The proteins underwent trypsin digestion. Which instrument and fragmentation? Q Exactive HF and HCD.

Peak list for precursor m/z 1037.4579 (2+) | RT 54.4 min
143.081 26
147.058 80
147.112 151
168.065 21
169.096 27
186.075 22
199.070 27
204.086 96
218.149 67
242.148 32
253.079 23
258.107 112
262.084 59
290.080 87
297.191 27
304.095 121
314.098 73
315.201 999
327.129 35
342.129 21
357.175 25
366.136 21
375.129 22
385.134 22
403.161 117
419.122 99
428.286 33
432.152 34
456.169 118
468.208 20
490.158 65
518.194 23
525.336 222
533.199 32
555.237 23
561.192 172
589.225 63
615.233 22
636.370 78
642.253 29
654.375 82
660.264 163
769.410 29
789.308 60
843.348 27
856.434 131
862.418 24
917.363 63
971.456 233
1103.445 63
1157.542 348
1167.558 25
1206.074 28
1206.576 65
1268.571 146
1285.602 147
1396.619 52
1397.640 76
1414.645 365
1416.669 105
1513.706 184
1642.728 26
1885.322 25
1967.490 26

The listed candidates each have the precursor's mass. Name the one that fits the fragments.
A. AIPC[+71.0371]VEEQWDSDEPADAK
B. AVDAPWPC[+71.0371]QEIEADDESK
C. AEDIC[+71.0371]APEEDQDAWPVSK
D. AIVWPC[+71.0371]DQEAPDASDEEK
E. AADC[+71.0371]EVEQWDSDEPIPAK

It's E: AADC[+71.0371]EVEQWDSDEPIPAK. Matched b and y fragment ions: 2 for A, 2 for B, 1 for C, 2 for D and 21 for E.

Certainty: near certain, 99%
Fragment assignments:
| m/z | ion |
|---|---|
| 147.11 | y1 |
| 218.15 | y2 |
| 315.20 | y3 |
| 428.29 | y4 |
| 525.34 | y5 |
| 654.38 | y6 |
| 769.41 | y7 |
| 856.43 | y8 |
| 971.46 | y9 |
| 1157.54 | y10 |
| 1285.60 | y11 |
| 1414.65 | y12 |
| 1513.71 | y13 |
| 143.08 | b2 |
| 258.11 | b3 |
| 432.15 | b4 |
| 561.19 | b5 |
| 660.26 | b6 |
| 789.31 | b7 |
| 917.36 | b8 |
| 1103.45 | b9 |
| 297.19 | y3-H2O |
| 636.37 | y6-H2O |
| 1268.57 | y11-NH3 |
| 1396.62 | y12-H2O |
| 642.25 | b6-H2O |
| 533.20 | a5 |
| 169.10 | int(PA) |
| 262.08 | int(DC[+71.0371]-CO) |
| 290.08 | int(DC[+71.0371]) |
| 304.10 | int(C[+71.0371]E) |
| 342.13 | int(DEP) |
| 357.18 | int(VEQ) |
| 403.16 | int(C[+71.0371]EV) |
| 419.12 | int(DC[+71.0371]E) |
| 490.16 | int(ADC[+71.0371]E) |